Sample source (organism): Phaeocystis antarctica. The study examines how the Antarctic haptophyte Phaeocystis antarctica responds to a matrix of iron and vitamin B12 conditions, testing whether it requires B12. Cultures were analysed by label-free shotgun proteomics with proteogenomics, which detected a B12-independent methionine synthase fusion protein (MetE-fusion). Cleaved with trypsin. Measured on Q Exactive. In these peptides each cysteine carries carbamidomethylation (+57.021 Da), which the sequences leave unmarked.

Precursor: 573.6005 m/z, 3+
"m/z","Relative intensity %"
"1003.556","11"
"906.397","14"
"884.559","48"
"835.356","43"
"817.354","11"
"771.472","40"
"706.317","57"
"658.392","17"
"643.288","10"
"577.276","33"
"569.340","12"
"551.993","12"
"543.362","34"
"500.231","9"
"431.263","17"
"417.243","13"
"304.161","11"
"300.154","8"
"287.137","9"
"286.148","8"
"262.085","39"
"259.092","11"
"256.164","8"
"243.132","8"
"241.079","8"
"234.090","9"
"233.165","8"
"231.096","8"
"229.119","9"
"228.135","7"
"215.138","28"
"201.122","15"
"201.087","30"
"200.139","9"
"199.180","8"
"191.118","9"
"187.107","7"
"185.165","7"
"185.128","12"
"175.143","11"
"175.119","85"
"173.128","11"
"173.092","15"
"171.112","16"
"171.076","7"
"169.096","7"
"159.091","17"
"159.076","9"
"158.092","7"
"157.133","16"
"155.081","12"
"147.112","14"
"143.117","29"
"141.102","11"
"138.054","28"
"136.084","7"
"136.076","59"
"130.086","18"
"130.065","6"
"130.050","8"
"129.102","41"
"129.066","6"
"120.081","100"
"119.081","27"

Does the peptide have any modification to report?
Nope.

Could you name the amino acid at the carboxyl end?
Arginine (R)

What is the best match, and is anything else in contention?
#1 VAEEALEAAEECLER (prob. 0.99)

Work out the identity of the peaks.
- y1, 175.12
- y2, 304.16
- y3, 417.24
- y4, 577.28
- y5, 706.32
- y6, 835.36
- y7, 906.40
- b2, 171.11
- b3, 300.15
- b5, 500.23
- y1-NH3, 158.09
- y2-H2O, 286.15
- y2-NH3, 287.14
- y6-H2O, 817.35
- a2, 143.12